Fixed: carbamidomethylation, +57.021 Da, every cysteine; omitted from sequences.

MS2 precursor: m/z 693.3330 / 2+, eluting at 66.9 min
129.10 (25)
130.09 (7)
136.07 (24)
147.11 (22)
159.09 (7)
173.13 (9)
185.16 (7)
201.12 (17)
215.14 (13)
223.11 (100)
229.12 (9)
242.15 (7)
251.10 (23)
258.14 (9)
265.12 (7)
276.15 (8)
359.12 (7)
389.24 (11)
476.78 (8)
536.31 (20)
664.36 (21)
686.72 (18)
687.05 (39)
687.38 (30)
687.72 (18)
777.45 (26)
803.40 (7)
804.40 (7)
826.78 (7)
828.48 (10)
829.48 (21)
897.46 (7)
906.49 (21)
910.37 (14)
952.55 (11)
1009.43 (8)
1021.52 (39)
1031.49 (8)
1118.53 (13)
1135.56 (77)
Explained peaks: 147.11: y1 | 276.15: y2 | 389.24: y3 | 536.31: y4 | 664.36: y5 | 777.45: y6 | 906.49: y7 | 1021.52: y8 | 1135.56: y9 | 251.10: b2 | 129.10: y1-H2O | 130.09: y1-NH3 | 258.14: y2-H2O | 1118.53: y9-NH3 | 223.11: a2 | 242.15: LQ internal | 359.12: NDE internal | 136.07: imm Y
Rank 1: SYNDELQFLEK, confident, 99%
Chemical formula: C62H92N14O22
Calculated monoisotopic mass: 1384.6511 Da
Mass error: +0.3 ppm
Backbone bonds with an ion: 9 of 10
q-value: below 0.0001
Protein: RNA-splicing ligase RtcB homolog (RTCB, Q9Y3I0)
Taxon: Homo sapiens
Measured neutral mass: 1384.651 Da

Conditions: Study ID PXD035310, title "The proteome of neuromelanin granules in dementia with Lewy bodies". Taxon: Homo sapiens. Exploratory study of the proteome of neuromelanin granules and the surrounding substantia nigra tissue, isolated by laser microdissection from post-mortem brains of dementia with Lewy bodies cases and healthy controls. Global label-free data-dependent proteomics was validated by targeted parallel reaction monitoring. Digestion of the proteins employed trypsin. Tandem mass spectra were obtained on Orbitrap Fusion Lumos by means of HCD fragmentation.